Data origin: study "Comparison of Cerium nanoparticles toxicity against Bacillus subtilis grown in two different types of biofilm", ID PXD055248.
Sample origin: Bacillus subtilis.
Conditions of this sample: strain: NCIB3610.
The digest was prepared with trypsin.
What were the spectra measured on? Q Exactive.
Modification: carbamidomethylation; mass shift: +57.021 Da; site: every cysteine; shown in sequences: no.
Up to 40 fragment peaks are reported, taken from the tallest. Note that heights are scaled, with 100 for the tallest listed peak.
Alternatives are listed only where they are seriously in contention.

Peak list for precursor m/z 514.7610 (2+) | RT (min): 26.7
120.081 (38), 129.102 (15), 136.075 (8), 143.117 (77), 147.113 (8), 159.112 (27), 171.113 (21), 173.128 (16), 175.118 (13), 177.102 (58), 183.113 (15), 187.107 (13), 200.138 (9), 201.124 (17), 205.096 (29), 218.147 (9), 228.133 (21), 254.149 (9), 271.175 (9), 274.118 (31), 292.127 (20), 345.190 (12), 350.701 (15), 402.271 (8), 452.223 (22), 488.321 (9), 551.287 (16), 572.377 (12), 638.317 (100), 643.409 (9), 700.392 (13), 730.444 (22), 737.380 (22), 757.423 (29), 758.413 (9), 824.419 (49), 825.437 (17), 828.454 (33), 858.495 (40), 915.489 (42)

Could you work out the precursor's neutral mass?
The expression (m/z − 1.00728) × 2 evaluates to 1027.507 Da.

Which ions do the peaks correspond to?
175.118: y1+, 452.223: y3+, 551.287: y4+, 638.317: y5+, 737.380: y6+, 824.419: y7+, 205.096: b2+, 292.127: b3+, 274.118: b3-H2O+, 177.102: a2+, 159.112: int SV-CO, 187.107: int SV, 120.081: imm F, 136.075: imm Y

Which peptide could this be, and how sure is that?
GFSVSVYNR, 99%

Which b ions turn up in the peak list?
b2 and b3.

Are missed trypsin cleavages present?
Zero.